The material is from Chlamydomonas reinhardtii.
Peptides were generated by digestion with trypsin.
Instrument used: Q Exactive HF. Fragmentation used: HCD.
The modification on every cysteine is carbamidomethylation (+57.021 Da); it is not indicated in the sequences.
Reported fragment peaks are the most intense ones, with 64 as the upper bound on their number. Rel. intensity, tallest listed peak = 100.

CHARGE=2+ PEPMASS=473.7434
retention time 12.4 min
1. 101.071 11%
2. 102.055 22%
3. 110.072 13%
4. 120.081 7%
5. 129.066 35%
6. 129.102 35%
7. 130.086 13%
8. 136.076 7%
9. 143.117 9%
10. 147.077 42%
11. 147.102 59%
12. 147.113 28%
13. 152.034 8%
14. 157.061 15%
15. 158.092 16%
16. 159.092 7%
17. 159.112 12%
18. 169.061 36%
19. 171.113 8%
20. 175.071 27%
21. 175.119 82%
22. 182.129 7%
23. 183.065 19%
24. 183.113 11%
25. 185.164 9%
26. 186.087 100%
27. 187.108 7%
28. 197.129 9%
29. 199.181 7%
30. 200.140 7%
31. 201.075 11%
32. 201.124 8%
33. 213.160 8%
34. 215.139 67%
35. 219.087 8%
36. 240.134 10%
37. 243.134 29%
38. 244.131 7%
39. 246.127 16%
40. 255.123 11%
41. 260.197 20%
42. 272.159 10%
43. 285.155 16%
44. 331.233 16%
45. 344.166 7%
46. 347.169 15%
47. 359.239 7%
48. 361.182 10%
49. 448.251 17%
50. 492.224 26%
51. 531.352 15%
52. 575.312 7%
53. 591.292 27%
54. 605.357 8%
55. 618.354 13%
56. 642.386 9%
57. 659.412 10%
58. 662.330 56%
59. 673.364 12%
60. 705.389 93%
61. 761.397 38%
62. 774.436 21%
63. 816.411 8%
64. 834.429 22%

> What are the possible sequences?
GQVAVMADR
Estimated probability: 0.99

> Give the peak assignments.
101.07 imm(Q) | 158.09 a2 | 169.06 b2-NH3 | 175.12 y1 | 186.09 b2 | 285.16 b3 | 361.18 y3 | 492.22 y4 | 591.29 y5 | 662.33 y6 | 761.40 y7